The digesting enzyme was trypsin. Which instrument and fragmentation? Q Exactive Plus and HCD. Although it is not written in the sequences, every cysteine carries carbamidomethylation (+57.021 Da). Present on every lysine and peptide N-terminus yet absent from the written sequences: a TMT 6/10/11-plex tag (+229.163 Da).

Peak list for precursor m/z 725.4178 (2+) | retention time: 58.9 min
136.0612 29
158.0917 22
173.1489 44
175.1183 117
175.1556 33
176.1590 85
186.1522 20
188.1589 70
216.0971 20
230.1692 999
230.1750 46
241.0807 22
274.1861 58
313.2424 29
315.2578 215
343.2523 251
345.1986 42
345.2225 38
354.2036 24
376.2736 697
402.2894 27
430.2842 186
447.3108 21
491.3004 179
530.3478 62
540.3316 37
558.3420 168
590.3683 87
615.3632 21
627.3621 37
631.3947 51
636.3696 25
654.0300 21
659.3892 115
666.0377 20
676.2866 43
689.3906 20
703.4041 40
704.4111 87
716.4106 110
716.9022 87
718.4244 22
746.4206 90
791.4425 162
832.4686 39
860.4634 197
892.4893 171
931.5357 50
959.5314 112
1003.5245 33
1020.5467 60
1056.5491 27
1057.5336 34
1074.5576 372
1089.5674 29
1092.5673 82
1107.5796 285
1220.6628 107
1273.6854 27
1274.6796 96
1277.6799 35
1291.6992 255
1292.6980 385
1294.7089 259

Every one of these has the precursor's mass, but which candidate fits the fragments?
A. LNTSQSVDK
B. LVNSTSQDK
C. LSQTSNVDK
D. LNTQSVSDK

It is C, LSQTSNVDK.

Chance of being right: 99%
Labelled peaks: 376.2736 y1, 491.3004 y2, 590.3683 y3, 704.4111 y4, 791.4425 y5, 892.4893 y6, 1020.5467 y7, 1107.5796 y8, 343.2523 b1, 430.2842 b2, 558.3420 b3, 659.3892 b4, 746.4206 b5, 860.4634 b6, 959.5314 b7, 1074.5576 b8, 1003.5245 y7-NH3, 1089.5674 y8-H2O, 540.3316 b3-H2O, 1056.5491 b8-H2O, 1057.5336 b8-NH3, 315.2578 a1, 402.2894 a2, 530.3478 a3, 631.3947 a4, 718.4244 a5, 832.4686 a6, 931.5357 a7, 716.4106 precursor-H2O^2, 716.9022 precursor-NH3^2, 216.0971 int(SQ), 230.1692 intact tag